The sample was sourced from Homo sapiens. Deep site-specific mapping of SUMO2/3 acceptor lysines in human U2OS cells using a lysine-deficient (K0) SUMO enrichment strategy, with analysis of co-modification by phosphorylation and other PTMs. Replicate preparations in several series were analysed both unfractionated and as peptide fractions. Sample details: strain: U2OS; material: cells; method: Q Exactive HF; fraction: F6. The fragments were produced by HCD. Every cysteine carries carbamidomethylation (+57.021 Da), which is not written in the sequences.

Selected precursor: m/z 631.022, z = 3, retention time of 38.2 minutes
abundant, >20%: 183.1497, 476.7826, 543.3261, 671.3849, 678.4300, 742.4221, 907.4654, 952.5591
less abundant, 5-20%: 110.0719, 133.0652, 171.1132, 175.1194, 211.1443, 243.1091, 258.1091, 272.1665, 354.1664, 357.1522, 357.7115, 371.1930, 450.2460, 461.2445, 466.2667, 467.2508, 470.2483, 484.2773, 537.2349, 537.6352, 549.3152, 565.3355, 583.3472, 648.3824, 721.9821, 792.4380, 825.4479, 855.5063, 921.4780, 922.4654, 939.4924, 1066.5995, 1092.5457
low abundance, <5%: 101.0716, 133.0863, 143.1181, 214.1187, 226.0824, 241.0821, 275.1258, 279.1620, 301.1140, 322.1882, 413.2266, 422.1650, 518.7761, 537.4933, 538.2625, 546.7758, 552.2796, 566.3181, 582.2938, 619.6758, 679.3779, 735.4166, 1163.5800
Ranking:
* QELLVNQNPIAQPLASR | 99%
Monoisotopic mass: 1890.0323 Da
Share of listed intensity explained: 68%
Protein's organism: Homo sapiens
Observed mass: 1890.044 Da
Peak labels: 101.07 [a1] | 175.12 [y1] | 183.15 [internal PI-28] | 211.14 [internal PI] | 214.12 [internal VN] | 241.08 [b2-17] | 243.11 [internal NQ] | 258.11 [b2] | 272.17 [y5^2] | 354.17 [b3-17] | 357.15 [internal NQN] | 371.19 [b3] | 466.27 [b4-18] | 467.25 [b4-17] | 476.78 [y9^2] | 484.28 [b4] | 543.33 [y5] | 565.34 [b5-18] | 566.32 [b5-17] | 583.35 [b5] | 671.38 [y6] | 679.38 [b6-18] | 742.42 [y7] | 825.45 [b7] | 855.51 [y8] | 921.48 [b8-18] | 922.47 [b8-17] | 939.49 [b8] | 952.56 [y9] | 1066.60 [y10]